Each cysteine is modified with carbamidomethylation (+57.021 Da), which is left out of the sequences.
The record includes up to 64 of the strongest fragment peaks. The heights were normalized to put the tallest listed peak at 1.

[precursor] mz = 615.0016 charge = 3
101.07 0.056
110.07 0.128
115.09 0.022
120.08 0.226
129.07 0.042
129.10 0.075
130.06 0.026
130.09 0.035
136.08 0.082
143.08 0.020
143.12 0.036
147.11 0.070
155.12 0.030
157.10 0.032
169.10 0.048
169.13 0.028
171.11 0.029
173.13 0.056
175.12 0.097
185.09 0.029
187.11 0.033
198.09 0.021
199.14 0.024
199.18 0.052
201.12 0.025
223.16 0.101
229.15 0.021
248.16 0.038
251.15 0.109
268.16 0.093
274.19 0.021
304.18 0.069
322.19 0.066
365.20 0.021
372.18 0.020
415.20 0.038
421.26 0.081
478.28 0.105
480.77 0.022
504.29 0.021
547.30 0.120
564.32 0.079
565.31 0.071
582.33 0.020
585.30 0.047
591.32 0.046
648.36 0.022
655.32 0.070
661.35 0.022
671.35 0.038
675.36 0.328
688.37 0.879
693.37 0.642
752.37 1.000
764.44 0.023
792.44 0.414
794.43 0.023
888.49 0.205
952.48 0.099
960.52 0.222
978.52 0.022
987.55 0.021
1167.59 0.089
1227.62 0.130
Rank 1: HIAVGSQVVSIPSFM[+15.9949]VR
Estimated probability: 0.99
Mods: oxidation on M15
Elemental formula: C82H135N23O23S
Precursor error: +0.4 ppm
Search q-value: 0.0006
Protein: RP21 (DASC09_045360, A0AAV5QR40)
Neutral mass: 1841.983 Da
Matched peaks: 175.12 = y1, 274.19 = y2, 655.32 = y5, 752.37 = y6, 952.48 = y8, 251.15 = b2, 322.19 = b3, 421.26 = b4, 478.28 = b5, 565.31 = b6, 693.37 = b7, 792.44 = b8, 504.29 = y4-CH4SO, 591.32 = y5-CH4SO, 688.37 = y6-CH4SO, 888.49 = y8-CH4SO, 304.18 = b3-H2O, 547.30 = b6-H2O, 675.36 = b7-H2O, 960.52 = b10-H2O, 480.77 = b10-H2O++, 223.16 = a2, 764.44 = a8, 129.10 = internal-VG-CO, 143.12 = internal-AV-CO, 157.10 = internal-VG, 169.10 = internal-VS-H2O, 171.11 = internal-AV, 173.13 = internal-SI-CO, 185.09 = internal-PS, 187.11 = internal-VS, 199.14 = internal-VV, 201.12 = internal-SI, 101.07 = immonium Q, 110.07 = immonium H, 120.08 = immonium F

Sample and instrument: Organism: Saccharomycopsis capsularis. Recorded for this sample: strain: Y-17639; genotype: wild type; material: cells; medium: YM agar; time: 24 days; condition: sporulation. Enzyme: trypsin. For these measurements the instrument was Q Exactive. Fragment m/z values are singly charged equivalents where a charge could be assigned, and as recorded otherwise.